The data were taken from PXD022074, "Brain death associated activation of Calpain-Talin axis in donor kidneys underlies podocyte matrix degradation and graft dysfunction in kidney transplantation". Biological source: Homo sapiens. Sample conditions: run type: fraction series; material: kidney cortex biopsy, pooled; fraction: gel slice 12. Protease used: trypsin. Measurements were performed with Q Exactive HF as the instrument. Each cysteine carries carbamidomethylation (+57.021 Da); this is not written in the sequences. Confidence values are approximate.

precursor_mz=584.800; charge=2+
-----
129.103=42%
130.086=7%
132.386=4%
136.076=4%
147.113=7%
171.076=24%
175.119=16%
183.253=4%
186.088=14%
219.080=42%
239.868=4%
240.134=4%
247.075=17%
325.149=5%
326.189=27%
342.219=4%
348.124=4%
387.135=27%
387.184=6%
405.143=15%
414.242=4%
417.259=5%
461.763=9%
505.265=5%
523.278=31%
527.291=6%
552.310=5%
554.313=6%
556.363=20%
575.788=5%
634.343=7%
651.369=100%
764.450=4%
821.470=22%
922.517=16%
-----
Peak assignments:
  147.113 y1 +K
  417.259 y3 +NR
  554.313 y4 +H
  651.369 y5 +P
  326.189 y5++
  764.450 y6 +L
  821.470 y7 +G
  922.517 y8 +T
  461.763 y8++
  527.291 y9++ +M
  247.075 b2 +DM
  348.124 b3 +T
  405.143 b4 +G
  129.103 y1-H2O
  130.086 y1-NH3
  634.343 y5-NH3
  387.135 b4-H2O
  219.080 a2
  575.788 p-H2O++
  505.265 int. PHNR
Top candidate: DMTGLPHNRK
Posterior probability: 0.99
Calculated monoisotopic mass: 1167.5819 Da
Matched intensity: 72%
Cleavages seen: 8 of 9
Residues the ladder does not order: N8-R9